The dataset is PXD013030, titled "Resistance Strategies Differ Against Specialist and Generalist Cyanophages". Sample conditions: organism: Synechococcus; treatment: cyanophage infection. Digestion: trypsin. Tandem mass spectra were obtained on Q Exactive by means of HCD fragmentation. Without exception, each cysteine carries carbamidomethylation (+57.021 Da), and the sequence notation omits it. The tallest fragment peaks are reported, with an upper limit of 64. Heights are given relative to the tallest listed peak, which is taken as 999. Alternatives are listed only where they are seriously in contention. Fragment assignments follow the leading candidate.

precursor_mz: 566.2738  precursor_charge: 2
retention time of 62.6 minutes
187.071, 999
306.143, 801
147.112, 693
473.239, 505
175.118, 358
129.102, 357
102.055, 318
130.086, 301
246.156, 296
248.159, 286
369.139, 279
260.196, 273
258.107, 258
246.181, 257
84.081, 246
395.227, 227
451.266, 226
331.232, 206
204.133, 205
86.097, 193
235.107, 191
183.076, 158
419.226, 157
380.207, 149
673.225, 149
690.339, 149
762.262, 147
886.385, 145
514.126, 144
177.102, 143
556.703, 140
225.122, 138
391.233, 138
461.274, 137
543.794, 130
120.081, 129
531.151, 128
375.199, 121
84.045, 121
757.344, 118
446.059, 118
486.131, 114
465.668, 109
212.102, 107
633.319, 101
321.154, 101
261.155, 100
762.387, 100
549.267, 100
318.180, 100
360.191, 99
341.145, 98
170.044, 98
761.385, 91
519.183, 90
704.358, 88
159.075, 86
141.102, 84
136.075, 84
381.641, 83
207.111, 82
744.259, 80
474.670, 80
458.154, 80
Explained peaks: 175.118 [y1 +R], 246.156 [y2 +A], 375.199 [y3 +E], 380.207 [y6++ +RLD], 473.239 [y8++ +AD], 187.071 [b2 +AD], 258.107 [b3 +A], 757.344 [b7], 886.385 [b8 +E], 159.075 [a2], 84.045 [imm(E-H2O)], 86.097 [imm(L/I)], 102.055 [imm(E)]
Top candidate: ADADRLDEAR
Probability: 0.98
Mass error: +1.3 ppm
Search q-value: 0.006
Precursor neutral mass: 1130.533 Da
Order not fixed by the main ion series: A1-D2, R5-D7